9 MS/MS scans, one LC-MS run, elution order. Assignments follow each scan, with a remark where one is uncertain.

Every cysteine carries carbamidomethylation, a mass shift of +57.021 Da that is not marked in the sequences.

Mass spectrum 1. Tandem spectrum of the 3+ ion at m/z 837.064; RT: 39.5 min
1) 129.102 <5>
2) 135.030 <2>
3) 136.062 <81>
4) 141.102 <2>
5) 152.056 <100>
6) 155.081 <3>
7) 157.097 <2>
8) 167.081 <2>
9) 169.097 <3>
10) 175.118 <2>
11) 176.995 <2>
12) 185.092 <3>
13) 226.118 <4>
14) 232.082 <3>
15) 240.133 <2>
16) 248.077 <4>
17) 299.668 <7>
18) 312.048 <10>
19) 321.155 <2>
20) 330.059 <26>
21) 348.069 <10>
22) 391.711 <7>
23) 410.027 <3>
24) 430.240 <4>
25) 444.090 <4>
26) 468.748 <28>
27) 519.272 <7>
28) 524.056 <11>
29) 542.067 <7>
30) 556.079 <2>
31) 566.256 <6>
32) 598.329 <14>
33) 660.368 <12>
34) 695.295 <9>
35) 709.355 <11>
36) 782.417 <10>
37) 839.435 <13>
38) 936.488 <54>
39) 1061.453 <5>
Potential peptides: no reliable match

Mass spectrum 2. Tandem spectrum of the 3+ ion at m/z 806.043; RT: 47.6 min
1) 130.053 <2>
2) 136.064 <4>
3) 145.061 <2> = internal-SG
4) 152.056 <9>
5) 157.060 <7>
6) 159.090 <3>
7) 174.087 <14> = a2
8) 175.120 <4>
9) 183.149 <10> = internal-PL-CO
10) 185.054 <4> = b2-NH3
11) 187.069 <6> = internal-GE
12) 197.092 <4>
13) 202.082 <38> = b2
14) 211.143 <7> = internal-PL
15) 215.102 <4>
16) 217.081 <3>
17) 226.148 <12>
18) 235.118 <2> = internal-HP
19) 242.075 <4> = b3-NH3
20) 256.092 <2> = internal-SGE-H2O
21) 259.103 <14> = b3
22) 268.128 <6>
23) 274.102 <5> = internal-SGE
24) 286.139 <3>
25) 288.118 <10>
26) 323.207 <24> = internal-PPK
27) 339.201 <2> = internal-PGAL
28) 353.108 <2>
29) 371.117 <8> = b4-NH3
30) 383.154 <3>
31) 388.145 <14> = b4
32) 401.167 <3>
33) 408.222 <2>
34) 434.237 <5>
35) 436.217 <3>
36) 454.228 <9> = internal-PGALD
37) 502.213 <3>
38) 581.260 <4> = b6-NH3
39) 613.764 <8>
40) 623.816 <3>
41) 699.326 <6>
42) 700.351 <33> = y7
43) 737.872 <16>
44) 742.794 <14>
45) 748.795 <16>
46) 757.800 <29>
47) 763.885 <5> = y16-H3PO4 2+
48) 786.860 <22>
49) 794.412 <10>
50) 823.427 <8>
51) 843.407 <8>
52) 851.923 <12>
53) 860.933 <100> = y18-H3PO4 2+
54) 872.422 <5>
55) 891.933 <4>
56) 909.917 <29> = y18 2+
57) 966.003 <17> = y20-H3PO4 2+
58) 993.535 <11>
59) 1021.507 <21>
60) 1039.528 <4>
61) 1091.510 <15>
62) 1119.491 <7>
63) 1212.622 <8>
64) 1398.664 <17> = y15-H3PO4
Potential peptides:
- NSGEPLPPKPGPGS[+79.9663]PSHPGALDLD - high, 85%

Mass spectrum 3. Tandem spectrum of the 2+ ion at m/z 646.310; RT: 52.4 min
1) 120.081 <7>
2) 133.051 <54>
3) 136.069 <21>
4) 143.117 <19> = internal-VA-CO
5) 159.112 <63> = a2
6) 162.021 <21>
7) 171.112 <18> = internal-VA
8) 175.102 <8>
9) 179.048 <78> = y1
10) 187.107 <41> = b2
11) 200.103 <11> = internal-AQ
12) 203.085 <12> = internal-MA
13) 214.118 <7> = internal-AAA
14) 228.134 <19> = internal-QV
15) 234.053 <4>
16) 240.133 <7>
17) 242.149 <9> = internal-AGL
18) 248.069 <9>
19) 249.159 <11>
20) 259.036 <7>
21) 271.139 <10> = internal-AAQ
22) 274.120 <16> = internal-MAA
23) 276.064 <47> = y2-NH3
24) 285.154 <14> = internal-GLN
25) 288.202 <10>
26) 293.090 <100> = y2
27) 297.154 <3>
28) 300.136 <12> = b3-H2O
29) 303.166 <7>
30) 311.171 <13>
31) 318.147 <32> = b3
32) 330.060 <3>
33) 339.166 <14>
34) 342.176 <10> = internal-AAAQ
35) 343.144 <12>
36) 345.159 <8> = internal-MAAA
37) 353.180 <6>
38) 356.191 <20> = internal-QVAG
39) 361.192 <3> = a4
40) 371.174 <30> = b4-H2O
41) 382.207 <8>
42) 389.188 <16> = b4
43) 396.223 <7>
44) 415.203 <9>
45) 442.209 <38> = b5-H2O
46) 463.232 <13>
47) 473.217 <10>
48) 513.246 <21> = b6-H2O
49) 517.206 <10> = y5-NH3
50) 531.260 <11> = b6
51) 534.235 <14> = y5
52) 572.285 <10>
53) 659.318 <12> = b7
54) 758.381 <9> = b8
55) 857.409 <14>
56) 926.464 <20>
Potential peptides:
- SVMAAAQVAGLNC - very high, 99%

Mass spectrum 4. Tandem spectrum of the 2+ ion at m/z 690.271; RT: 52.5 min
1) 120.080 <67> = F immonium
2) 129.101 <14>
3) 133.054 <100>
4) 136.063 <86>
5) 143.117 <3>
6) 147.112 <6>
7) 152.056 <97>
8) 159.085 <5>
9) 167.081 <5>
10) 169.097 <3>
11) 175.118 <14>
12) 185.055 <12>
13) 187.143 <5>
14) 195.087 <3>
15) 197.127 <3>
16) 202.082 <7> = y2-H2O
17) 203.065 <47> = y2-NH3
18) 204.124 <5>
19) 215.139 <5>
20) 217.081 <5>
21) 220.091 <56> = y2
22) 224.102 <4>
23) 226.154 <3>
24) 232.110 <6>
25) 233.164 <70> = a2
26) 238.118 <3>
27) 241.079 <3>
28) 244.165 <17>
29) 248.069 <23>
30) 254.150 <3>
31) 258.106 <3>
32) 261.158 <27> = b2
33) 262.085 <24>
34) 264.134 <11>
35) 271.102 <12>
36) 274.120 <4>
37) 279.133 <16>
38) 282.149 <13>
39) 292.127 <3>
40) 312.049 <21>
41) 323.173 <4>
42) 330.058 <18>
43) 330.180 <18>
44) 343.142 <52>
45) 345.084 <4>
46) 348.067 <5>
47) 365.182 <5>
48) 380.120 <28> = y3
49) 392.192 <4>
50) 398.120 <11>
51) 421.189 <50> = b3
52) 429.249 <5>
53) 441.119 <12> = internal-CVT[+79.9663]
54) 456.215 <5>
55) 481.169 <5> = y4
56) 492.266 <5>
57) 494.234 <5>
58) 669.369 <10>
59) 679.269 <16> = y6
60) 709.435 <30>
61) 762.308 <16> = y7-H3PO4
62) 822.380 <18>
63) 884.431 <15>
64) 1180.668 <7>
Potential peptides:
- FICVT[+79.9663]PTTCSN - very high, 98%

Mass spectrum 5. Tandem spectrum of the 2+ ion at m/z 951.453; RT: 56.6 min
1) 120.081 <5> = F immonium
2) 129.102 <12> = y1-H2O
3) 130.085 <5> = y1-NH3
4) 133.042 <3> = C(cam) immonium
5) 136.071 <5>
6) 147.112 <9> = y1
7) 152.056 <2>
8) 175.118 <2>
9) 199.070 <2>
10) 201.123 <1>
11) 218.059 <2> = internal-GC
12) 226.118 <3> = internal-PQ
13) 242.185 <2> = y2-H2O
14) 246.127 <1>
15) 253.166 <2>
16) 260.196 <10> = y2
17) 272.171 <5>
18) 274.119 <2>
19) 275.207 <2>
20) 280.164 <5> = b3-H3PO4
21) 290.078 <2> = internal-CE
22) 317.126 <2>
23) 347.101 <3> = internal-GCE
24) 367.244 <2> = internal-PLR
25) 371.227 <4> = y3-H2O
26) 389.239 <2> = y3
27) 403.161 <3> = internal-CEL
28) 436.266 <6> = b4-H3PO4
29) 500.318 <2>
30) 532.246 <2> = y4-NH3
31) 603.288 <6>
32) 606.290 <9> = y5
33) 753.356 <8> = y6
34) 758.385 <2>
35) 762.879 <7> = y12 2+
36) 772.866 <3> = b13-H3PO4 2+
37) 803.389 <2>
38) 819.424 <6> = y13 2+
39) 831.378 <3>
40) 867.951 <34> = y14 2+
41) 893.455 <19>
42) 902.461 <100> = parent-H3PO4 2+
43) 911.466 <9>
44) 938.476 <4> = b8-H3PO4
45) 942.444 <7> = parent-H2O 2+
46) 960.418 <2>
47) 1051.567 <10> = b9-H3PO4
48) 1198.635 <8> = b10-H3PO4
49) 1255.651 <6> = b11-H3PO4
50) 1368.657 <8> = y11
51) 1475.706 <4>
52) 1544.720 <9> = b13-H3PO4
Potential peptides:
- S[+79.9663]PLRPQNYLFGCELK - very high, 99%

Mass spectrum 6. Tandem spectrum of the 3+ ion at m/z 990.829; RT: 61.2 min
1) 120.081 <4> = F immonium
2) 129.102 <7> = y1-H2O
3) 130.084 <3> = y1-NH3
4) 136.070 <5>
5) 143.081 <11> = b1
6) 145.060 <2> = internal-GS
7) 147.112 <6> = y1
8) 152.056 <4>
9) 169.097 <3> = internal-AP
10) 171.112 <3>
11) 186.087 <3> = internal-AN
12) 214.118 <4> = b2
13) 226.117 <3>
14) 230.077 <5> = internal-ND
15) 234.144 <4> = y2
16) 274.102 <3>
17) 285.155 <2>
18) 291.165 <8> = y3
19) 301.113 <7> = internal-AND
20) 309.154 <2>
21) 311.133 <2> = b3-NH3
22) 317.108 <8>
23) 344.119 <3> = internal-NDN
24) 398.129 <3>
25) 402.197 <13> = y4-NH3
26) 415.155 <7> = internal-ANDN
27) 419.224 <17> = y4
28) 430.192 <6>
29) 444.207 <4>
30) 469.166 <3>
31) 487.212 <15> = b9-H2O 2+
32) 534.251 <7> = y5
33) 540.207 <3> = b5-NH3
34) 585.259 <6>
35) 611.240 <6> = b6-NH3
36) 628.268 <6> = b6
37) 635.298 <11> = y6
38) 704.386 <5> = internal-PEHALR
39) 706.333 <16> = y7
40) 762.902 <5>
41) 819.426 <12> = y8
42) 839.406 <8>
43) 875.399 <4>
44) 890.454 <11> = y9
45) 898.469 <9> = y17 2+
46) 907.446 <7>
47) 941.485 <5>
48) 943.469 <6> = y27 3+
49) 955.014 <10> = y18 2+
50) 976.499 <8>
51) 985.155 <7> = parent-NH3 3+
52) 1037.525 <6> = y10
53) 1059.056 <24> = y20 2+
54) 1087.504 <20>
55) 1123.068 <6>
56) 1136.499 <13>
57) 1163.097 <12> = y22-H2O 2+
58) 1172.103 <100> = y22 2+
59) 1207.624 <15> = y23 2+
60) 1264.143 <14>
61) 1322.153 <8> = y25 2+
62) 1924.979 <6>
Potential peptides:
- [+43.0058]-VANDNAPEHALRPGFLSTFALATDQGSK - low, 60%

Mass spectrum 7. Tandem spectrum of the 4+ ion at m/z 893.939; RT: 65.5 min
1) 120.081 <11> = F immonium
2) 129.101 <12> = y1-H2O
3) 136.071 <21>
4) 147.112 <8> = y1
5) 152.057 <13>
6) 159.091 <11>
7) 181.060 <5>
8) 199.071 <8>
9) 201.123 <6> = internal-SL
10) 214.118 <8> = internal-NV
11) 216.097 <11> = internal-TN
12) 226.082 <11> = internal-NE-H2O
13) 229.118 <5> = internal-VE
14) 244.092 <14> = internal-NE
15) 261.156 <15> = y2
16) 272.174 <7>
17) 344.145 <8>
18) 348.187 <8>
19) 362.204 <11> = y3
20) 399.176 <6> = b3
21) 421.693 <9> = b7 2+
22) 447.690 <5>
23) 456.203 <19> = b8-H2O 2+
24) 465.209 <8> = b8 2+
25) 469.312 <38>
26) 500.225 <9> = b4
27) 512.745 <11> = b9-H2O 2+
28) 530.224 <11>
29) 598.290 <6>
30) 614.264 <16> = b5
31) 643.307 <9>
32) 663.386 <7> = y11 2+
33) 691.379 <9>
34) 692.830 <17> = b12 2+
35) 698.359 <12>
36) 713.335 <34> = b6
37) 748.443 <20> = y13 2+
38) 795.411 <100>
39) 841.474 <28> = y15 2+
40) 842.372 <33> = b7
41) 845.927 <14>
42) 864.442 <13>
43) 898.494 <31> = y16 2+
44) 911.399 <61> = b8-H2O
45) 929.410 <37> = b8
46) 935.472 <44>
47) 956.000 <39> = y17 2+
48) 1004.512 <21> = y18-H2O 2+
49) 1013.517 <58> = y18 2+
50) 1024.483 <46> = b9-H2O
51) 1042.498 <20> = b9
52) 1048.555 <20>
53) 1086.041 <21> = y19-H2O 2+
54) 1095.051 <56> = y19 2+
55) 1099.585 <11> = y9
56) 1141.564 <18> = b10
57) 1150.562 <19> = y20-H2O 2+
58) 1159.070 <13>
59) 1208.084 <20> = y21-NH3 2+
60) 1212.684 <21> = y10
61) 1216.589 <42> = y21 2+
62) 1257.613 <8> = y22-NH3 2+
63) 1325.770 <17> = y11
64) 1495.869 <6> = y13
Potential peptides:
- [+43.0058]-FAHTNVESLVNEYDDNGEGIILFRPSHLTNK - low, 55%

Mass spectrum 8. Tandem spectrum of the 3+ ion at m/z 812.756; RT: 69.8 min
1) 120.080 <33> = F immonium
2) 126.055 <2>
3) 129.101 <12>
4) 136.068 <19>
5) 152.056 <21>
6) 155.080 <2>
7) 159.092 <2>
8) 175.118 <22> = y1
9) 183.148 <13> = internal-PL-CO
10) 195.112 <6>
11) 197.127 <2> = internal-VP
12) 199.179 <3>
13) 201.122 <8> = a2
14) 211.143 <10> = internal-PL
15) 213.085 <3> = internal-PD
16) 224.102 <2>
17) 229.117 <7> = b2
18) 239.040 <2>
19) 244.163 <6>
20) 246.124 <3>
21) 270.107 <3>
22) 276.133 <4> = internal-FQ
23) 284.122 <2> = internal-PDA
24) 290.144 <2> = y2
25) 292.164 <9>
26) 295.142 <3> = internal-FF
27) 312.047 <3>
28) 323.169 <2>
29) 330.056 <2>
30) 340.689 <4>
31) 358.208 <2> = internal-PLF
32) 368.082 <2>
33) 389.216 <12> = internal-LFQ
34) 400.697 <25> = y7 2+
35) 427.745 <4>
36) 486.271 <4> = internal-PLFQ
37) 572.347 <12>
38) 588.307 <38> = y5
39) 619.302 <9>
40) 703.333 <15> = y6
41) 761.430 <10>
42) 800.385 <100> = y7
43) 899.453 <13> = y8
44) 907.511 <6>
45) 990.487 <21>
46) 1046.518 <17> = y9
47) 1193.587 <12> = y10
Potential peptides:
- LDSSQVKPLFQFFVPDALNDR - high, 90%

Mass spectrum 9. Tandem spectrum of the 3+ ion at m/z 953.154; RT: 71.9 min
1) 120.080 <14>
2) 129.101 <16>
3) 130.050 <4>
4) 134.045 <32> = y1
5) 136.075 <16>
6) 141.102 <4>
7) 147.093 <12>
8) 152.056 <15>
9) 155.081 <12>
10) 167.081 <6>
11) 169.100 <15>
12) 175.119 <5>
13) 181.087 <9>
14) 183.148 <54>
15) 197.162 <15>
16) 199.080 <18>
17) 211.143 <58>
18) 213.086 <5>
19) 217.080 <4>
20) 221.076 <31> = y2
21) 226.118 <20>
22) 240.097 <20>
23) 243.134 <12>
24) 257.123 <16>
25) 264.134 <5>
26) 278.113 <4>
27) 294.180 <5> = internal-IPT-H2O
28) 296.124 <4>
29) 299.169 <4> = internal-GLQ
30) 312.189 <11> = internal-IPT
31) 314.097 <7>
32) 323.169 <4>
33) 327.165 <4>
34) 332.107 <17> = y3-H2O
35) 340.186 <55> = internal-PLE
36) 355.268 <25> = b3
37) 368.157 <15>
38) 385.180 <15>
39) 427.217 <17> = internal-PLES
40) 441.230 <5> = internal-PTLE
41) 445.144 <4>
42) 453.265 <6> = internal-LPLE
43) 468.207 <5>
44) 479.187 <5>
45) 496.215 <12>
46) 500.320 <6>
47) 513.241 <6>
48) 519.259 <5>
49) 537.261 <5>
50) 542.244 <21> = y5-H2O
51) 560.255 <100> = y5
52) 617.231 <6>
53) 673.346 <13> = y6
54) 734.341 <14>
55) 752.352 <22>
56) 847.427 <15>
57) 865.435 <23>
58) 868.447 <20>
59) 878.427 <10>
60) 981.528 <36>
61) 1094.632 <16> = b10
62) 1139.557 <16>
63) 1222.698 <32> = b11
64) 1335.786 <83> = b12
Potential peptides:
- KIIPTLEEGLQLPS[+79.9663]PTATSQLPLESD - low, 60%
- KIIPTLEEGLQLPSPTATS[+79.9663]QLPLESD - very low, 10%
- KIIPTLEEGLQLPSPTAT[+79.9663]SQLPLESD - very low, 10%
- KIIPTLEEGLQLPSPT[+79.9663]ATSQLPLESD - very low, 10%
Same sequence; the site is what is uncertain.

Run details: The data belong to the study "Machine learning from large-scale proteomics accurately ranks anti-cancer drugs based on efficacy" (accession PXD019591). Sample species: Homo sapiens. Digestion: trypsin. The instrument used was Q Exactive Plus.